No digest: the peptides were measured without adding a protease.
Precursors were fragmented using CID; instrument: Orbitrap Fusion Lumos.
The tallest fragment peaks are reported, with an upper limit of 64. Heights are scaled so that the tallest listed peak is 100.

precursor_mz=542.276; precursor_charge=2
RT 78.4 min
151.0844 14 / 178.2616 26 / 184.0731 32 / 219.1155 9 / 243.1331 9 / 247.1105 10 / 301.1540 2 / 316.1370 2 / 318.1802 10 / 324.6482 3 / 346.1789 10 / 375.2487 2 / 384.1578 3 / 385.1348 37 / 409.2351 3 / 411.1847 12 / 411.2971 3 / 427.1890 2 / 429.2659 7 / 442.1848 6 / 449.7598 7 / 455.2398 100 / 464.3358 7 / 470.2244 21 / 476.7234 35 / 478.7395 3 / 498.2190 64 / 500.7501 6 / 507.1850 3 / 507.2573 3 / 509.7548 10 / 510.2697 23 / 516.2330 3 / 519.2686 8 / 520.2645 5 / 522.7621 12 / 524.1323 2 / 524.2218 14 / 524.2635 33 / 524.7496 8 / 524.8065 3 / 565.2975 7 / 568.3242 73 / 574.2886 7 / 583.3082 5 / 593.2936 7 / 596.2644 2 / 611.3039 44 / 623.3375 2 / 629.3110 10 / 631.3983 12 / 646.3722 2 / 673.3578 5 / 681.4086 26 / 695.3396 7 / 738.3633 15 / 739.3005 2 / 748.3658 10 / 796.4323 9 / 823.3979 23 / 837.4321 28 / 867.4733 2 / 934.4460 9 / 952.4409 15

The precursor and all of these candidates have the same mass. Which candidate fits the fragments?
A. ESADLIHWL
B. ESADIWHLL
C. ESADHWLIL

A, ESADLIHWL. The b and y ion matches total 10 for A, 7 for B and 5 for C.

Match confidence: 99%
Explained peaks:
318.1802: y2
385.1348: b4-H2O
455.2398: y3
476.7234: b8^2
498.2190: b5-H2O
516.2330: b5
568.3242: y4
611.3039: b6-H2O
629.3110: b6
681.4086: y5
748.3658: b7-H2O
796.4323: y6
867.4733: y7
934.4460: b8-H2O
952.4409: b8